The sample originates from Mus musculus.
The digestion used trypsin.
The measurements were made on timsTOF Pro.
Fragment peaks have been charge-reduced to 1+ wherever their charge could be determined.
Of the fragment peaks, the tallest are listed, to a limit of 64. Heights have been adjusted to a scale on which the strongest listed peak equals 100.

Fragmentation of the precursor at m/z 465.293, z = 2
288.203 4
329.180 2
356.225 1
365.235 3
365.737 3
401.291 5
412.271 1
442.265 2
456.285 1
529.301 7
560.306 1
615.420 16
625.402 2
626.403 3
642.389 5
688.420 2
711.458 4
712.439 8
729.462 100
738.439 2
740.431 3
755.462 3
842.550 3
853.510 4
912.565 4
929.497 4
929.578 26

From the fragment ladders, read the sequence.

The precursor at m/z 465.293 with charge 2+ has a neutral mass of 928.571 Da.

Reading the y ions from the C-terminus, with water plus a proton (19.018) as the start:
y2 288.203: +269.185 = a gap consistent with L/I + R
y3 401.291: +113.088 = L/I
y 615.420: +214.129 = a gap consistent with L/I + T
y 729.462: +114.042 = N
y 842.550: +113.088 = L/I
Mass difference, last y ion to MH+: 87.03 = S

Here is the b series, read from the N-terminus and starting from a proton (1.007):
b 529.301: +528.294 = an open gap
b 642.389: +113.088 = L/I
b 755.462: +113.073 = L/I
End of the b ladder to MH+ - H2O: 156.11 = R

Combined: SLN[214.129]LLR. These steps give only the mass of each gap. Each L may be isoleucine.

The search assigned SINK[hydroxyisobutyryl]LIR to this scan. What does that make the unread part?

K[hydroxyisobutyryl] accounts for the 214.129 gap (calc. 214.132).
Peptide mass: 928.571 Da (calculated).

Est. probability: 90%
Annotation:
ion	m/z
y5	729.462
precursor	929.578
y4	615.420
y5-NH3	712.439
b4	529.301
y3	401.291
b5	642.389
y2	288.203
y6	842.550
b6	755.462
y5 2+	365.235
int(INK[hydroxyisobutyryl])	442.265
b6-NH3	738.439
int(NK[hydroxyisobutyryl])	329.180
precursor-H2O 2+	456.285